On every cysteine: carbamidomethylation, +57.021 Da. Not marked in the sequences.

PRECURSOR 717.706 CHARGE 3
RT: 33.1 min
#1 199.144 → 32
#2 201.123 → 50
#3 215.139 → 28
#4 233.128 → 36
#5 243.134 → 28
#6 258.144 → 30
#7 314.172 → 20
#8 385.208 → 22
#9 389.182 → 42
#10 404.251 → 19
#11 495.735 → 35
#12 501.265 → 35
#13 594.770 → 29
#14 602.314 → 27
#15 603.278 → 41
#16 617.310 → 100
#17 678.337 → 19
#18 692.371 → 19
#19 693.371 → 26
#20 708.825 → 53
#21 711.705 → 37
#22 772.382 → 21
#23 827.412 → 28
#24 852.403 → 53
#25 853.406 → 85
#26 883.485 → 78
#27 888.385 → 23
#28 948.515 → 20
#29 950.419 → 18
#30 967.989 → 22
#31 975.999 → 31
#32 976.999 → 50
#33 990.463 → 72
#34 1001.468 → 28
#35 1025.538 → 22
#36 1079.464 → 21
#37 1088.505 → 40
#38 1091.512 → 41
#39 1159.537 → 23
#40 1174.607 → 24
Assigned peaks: 404.251 y3; 948.515 y8; 827.412 y15 2+; 199.144 b2; 314.172 b3; 385.208 b4; 258.144 y2-H2O; 967.989 y18-H2O 2+; 711.705 p-H2O 3+
Candidate peptides:
1) VVDALGNPIDGKGPINYKEK, carrying an aluminium ion in place of three protons (+23.958 Da) at an undetermined site	0.40
2) none of these	0.60

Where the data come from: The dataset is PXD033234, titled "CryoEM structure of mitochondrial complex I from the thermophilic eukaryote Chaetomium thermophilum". Material from Thermochaetoides thermophila was analysed. Sample conditions: material: purified mitochondrial complex I. The proteins underwent trypsin digestion. Tandem mass spectra were obtained on Orbitrap Fusion Lumos by means of HCD fragmentation.